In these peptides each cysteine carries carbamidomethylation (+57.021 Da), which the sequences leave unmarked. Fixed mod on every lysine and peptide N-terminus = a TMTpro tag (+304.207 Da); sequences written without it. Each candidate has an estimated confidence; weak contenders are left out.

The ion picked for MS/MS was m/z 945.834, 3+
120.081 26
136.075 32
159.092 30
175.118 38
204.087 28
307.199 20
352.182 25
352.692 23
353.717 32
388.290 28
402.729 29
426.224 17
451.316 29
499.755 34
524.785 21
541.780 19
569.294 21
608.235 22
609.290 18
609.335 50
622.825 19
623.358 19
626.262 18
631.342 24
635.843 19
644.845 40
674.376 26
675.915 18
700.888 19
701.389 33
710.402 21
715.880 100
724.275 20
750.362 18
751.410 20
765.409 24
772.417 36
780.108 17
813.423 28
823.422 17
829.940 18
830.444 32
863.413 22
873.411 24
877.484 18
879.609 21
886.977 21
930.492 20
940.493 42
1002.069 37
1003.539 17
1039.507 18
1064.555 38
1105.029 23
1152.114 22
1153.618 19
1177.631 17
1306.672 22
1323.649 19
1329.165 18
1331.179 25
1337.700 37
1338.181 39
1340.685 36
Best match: LDRDPASGTALQEISFWLNLER, probability 90%
Mods: only the fixed ones; Elemental formula: C120[13C]7H200N32[15N]2O39; Theoretical neutral mass: 2834.4887 Da; Precursor neutral mass: 2834.480 Da
Matched peaks: immonium F at 120.081, immonium W at 159.092, y1 at 175.118, b4²⁺ at 402.729, b9²⁺ at 609.335, b10-H2O²⁺ at 635.843, b10²⁺ at 644.845, b11²⁺ at 701.389, b12²⁺ at 765.409, y6-NH3 at 813.423, b13²⁺ at 829.940, y6 at 830.444, b14-H2O²⁺ at 877.484, b16²⁺ at 1003.539, y8 at 1064.555, y20²⁺ at 1152.114, y9 at 1177.631, y10 at 1306.672, b21²⁺ at 1331.179

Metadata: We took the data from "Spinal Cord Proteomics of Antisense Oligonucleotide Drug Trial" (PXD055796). The origin of the sample is Homo sapiens. Sample conditions: run type: fraction series; material: spinal cord tissue; extract: high-pH reversed-phase peptide fraction; fraction: 05. Digestion enzyme: trypsin. The mass spectrometer used was Orbitrap Astral, with HCD as the fragmentation method.